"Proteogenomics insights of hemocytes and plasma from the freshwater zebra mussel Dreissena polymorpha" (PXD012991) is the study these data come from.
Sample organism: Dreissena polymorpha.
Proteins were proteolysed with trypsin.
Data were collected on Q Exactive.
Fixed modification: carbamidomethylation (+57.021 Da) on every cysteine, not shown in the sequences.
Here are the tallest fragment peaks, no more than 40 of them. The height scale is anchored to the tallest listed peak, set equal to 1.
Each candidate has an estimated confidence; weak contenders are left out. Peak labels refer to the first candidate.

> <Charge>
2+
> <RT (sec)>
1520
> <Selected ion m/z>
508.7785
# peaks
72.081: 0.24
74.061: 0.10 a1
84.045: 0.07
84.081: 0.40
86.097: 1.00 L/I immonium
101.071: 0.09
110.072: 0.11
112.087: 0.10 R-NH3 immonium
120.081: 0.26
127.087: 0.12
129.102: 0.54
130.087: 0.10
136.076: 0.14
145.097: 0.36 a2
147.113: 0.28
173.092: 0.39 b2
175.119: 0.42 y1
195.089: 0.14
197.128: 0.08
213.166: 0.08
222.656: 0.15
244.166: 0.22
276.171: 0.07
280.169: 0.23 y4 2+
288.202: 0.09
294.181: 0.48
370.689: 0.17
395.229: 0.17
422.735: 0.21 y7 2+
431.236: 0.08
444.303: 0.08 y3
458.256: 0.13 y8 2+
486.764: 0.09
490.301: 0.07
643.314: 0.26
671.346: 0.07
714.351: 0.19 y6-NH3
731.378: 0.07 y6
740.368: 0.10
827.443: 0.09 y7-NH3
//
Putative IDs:
* TALGDDIRR, 0.99
Mods: none
Monoisotopic mass: 1015.5411 Da
Mass error: +1.4 ppm
Share of listed intensity explained: 42%
Protein's organism: Dreissena polymorpha
Observed mass: 1015.542 Da
Residues the ladder does not order: G4-D5, I7-R8